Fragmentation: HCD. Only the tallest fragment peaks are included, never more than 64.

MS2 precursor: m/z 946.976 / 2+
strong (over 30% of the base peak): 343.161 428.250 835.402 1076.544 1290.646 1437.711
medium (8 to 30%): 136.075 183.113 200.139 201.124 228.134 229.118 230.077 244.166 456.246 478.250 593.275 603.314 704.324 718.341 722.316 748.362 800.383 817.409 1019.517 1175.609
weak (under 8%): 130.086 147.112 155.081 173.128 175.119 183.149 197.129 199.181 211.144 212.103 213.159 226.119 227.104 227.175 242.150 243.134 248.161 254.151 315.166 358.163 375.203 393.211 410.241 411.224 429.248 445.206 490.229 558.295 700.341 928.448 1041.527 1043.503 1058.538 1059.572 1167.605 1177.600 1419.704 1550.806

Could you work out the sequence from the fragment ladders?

The precursor appears at m/z 946.976 with charge 2+; its neutral mass is 1891.937 Da.

For the y series, read from the C-terminus and start from water plus a proton (19.018):
y1 147.112: +128.094 = K
y2 248.161: +101.049 = T
y4 478.250: +230.089 = a gap (could be E + T, or M + V, in either order)
y5 593.275: +115.025 = D
y6 722.316: +129.041 = E
y7 835.402: +113.086 = L/I
y9 1019.517: +184.115 = a gap (could be A + L/I, in either order)
y10 1076.544: +57.027 = G
y11 1175.609: +99.065 = V
y12 1290.646: +115.037 = D
y13 1437.711: +147.065 = F
y14 1550.806: +113.095 = L/I
Subtracting the last y ion from MH+: 342.14 = an unread stretch

b series from the N-terminal end, starting value H+ (1.007):
b2 229.118: +228.111 = a gap (could be D + L/I, or E + V, or M + P, in either order)
b3 343.161: +114.043 = N
b4 456.246: +113.085 = L/I
b5 603.314: +147.068 = F
b6 718.341: +115.027 = D
b7 817.409: +99.068 = V
b 1058.538: +241.129 = a gap (could be L/I + Q, in either order)

These steps get as far as {228.111}NLFDVG{184.115}LED{230.089}TK, leaving the gaps open. L stands for leucine or isoleucine, which have the same mass.

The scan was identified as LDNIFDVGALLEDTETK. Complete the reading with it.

- LD: calculated 228.111, observed 228.111
- AL: calculated 184.121, observed 184.115
- TE: calculated 230.090, observed 230.089
Calculated mass 1891.941 Da; observed 1891.937 Da.

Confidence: almost certain
Ions assigned: y1 (147.112) | y2 (248.161) | y4 (478.250) | y5 (593.275) | y6 (722.316) | y7 (835.402) | y9 (1019.517) | y10 (1076.544) | y11 (1175.609) | y12 (1290.646) | y13 (1437.711) | y14 (1550.806) | b2 (229.118) | b3 (343.161) | b4 (456.246) | b5 (603.314) | b6 (718.341) | b7 (817.409) | b10 (1058.538) | y1-NH3 (130.086) | y13-H2O (1419.704) | b7-NH3 (800.383) | b9-NH3 (928.448) | b10-NH3 (1041.527) | a2 (201.124) | a3 (315.166) | a4 (428.250) | internal LL-CO (199.181) | internal NI-CO (200.139) | internal LL (227.175) | internal NI (228.134) | internal DN (230.077) | internal GAL (242.150) | internal LE (243.134) | internal LED (358.163) | internal NIF (375.203) | internal DNIF (490.229)